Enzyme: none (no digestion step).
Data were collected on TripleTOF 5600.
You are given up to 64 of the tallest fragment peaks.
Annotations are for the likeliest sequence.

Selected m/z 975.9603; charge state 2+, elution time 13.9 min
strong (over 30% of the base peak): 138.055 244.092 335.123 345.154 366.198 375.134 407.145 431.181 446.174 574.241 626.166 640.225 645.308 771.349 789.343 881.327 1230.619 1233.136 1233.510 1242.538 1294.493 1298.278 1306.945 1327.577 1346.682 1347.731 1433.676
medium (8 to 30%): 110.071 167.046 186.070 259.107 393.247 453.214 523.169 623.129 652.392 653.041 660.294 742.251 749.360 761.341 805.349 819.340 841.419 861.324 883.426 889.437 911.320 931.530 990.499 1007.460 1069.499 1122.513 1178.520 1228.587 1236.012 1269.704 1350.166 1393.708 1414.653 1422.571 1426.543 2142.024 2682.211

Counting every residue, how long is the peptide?
The peptide has 17 residues.

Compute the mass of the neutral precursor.
1949.906 Da, the result of (m/z minus 1.00728) times 2.

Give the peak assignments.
{"244.09": "b2", "375.13": "b3", "446.17": "b4", "574.24": "b5", "771.35": "b7-H2O", "789.34": "b7", "1233.51": "b11", "1346.68": "b12", "1433.68": "b13"}

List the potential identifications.
DQMAQKSQSTQISQELE
Reliability: 0.99

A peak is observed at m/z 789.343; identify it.
Peak m/z 789.343 -> b7: the first 7 residues (DQMAQKS), charge 1+.

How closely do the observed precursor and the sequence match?
We calculate m/z 975.9573, so the error is +3.1 ppm.

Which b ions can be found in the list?
b2, b3, b4, b5, b7, b11, b12 and b13.